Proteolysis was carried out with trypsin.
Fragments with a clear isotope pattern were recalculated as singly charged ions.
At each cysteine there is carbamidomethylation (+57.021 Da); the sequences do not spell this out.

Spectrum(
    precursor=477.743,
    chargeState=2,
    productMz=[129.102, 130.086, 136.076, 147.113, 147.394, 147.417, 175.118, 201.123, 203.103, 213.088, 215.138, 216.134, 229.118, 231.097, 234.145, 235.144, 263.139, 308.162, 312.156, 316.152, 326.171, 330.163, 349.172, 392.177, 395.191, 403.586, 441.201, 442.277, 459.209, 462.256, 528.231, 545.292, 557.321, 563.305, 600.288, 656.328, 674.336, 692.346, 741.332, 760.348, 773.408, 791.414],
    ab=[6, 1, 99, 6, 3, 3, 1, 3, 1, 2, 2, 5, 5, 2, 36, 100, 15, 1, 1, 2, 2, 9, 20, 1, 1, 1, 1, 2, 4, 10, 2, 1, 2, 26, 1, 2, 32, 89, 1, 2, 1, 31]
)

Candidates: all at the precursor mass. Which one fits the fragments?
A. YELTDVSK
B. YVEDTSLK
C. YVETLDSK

The answer is YVETLDSK, option C.

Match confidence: 99%
Ions assigned:
  147.113 y(1) +K
  234.145 y(2) +S
  349.172 y(3) +D
  462.256 y(4) +L
  563.305 y(5) +T
  692.346 y(6) +E
  791.414 y(7) +V
  263.139 b(2) +YV
  392.177 b(3) +E
  129.102 y(1)-H2O
  130.086 y(1)-NH3
  216.134 y(2)-H2O
  545.292 y(5)-H2O
  674.336 y(6)-H2O
  773.408 y(7)-H2O
  235.144 a(2)
  201.123 internal-VE-CO
  203.103 internal-ET-CO
  213.088 internal-ET-H2O
  215.138 internal-TL
  229.118 internal-VE
  231.097 internal-ET
  316.152 internal-LDS
  459.209 internal-ETLD
  136.076 imm. Y